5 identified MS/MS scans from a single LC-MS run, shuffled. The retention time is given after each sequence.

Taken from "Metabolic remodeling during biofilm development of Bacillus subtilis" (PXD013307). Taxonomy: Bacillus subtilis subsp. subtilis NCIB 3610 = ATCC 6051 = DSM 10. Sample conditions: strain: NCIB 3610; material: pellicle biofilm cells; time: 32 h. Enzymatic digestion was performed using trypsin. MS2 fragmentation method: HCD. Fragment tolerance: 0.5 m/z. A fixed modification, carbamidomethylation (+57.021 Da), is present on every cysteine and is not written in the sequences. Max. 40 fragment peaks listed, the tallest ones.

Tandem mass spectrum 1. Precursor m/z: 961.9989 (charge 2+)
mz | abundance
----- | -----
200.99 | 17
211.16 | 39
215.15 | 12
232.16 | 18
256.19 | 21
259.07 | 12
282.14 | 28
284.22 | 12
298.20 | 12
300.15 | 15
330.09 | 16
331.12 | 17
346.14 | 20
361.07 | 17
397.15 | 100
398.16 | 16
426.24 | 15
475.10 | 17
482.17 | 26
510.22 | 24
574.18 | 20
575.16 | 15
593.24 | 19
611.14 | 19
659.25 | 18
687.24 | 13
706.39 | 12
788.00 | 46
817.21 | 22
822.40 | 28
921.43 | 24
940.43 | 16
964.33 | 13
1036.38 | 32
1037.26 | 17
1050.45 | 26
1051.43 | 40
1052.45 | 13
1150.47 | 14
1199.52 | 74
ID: PLADITLYDVYQAVEGR - high, 99%
Assigned peaks:
232.16 → y2
361.07 → y3
659.25 → y6
822.40 → y7
921.43 → y8
1036.38 → y9
1199.52 → y10
211.16 → b2
282.14 → b3
397.15 → b4
510.22 → b5
611.14 → b6
215.15 → y2-NH3
593.24 → b6-H2O
706.39 → b7-H2O
482.17 → a5
398.16 → b4 13C
1037.26 → y9 13C
Elution time: 62.1 minutes

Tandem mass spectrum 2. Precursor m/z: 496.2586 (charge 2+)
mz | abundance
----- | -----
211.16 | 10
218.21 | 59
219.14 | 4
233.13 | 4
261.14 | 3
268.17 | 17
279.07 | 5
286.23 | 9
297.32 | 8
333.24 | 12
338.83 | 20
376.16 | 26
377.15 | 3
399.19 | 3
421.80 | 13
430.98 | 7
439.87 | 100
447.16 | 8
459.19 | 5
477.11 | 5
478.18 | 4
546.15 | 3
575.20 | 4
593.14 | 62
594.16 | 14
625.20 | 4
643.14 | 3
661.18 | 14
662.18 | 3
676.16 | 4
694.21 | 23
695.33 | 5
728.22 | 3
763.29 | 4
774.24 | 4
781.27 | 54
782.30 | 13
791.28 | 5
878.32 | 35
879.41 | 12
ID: IPSTPYDAK - high, 99%
Assigned peaks:
218.21 → y2
333.24 → y3
593.14 → y5
694.21 → y6
781.27 → y7
878.32 → y8
439.87 → y8(2+)
211.16 → b2
399.19 → b4
774.24 → b7
575.20 → y5-H2O
676.16 → y6-H2O
338.83 → y6-H2O(2+)
763.29 → y7-H2O
594.16 → y5 13C
695.33 → y6 13C
782.30 → y7 13C
879.41 → y8 13C
Elution time: 33.8 minutes

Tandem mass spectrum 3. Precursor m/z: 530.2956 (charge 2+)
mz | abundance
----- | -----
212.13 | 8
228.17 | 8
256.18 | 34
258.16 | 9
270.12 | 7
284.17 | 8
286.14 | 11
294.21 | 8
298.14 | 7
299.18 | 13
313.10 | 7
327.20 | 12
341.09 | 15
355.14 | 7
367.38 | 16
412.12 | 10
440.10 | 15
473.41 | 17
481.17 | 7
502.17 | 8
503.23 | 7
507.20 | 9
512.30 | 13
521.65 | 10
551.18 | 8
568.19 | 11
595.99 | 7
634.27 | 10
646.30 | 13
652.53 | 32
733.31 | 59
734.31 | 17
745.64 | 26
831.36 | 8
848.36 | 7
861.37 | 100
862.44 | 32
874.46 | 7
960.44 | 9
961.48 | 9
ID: VVGAPENVFK - high, 99%
Assigned peaks:
294.21 → y2
507.20 → y4
733.31 → y6
367.38 → y6(2+)
861.37 → y8
960.44 → y9
481.17 → y9(2+)
256.18 → b3
327.20 → b4
228.17 → a3
299.18 → a4
734.31 → y6 13C
862.44 → y8 13C
Elution time: 33.9 minutes

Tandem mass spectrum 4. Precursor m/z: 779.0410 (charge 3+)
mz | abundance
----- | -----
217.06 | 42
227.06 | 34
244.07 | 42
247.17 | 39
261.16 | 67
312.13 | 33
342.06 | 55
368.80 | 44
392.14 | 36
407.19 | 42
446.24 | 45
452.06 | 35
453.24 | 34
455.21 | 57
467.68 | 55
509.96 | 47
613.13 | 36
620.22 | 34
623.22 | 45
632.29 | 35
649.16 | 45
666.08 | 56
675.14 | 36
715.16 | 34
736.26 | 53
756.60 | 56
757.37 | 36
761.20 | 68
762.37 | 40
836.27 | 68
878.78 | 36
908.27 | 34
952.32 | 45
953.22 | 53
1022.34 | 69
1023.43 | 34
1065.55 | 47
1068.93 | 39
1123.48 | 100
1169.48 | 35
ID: PAPEDIISELFTDASEDLMNK - high, 99%
Assigned peaks:
261.16 → y2
392.14 → y3
620.22 → y5
836.27 → y7
1022.34 → y9
1123.48 → y10
756.60 → y13(2+)
509.96 → b5
623.22 → b6
736.26 → b7
952.32 → b9
1065.55 → b10
715.16 → b13(2+)
1023.43 → y9 13C
Elution time: 76.7 minutes

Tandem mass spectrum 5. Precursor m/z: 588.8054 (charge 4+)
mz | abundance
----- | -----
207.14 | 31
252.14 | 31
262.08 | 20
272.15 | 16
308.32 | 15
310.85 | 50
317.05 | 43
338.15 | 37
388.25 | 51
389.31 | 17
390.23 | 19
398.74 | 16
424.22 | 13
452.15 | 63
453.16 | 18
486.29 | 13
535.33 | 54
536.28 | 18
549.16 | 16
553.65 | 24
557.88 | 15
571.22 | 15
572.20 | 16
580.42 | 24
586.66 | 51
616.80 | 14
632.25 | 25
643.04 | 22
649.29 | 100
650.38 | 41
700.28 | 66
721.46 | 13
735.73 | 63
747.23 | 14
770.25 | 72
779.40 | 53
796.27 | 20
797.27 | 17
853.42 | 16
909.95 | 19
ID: AEHNPVVMVHGIGGASFNFAGIK - high, 99%
Assigned peaks:
317.05 → y3
388.25 → y4
535.33 → y5
649.29 → y6
796.27 → y7
398.74 → y7(2+)
853.42 → y17(2+)
338.15 → b3
452.15 → b4
549.16 → b5
747.23 → b7
557.88 → b10(2+)
586.66 → b11(2+)
643.04 → b12(2+)
700.28 → b14(2+)
735.73 → b15(2+)
632.25 → y6-NH3
389.31 → y4 13C
453.16 → b4 13C
536.28 → y5 13C
650.38 → y6 13C
Elution time: 47.3 minutes